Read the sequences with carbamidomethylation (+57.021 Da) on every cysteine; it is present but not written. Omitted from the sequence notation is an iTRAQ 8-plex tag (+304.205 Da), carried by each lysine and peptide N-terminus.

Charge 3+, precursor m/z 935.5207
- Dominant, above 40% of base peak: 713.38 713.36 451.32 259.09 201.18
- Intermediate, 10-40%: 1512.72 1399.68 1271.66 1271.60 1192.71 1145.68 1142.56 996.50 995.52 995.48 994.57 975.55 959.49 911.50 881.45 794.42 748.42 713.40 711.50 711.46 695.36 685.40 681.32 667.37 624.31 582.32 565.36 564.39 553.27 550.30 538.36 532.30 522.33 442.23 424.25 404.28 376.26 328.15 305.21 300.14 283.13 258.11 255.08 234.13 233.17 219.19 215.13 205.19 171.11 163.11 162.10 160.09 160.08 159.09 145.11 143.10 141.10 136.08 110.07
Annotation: 305.21 cleaved tag, 451.32 y1, 532.30 b3-H2O, 550.30 b3, 564.39 y2, 695.36 b4-H2O, 713.38 b4, 995.52 b7, 1142.56 b8, 1145.68 y7, 1271.60 b9, 1399.68 b10
Leading candidate: GTSYPANFEQLFIYSAFIK [secure, 99%]
PTMs: only the fixed ones
Elemental formula: C120[13C]14H198N28[15N]2O35
Precursor mass error: +12.7 ppm
Explained intensity: 24%
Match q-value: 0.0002

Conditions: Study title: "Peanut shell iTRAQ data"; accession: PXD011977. Sample species: Arachis hypogaea. Recorded for this sample: run type: fraction series; material: shell; extract: high-pH reversed-phase peptide fraction; itraq channels: mixed treatment conditions. Proteolysis was carried out with trypsin. Instrument of acquisition: TripleTOF 5600.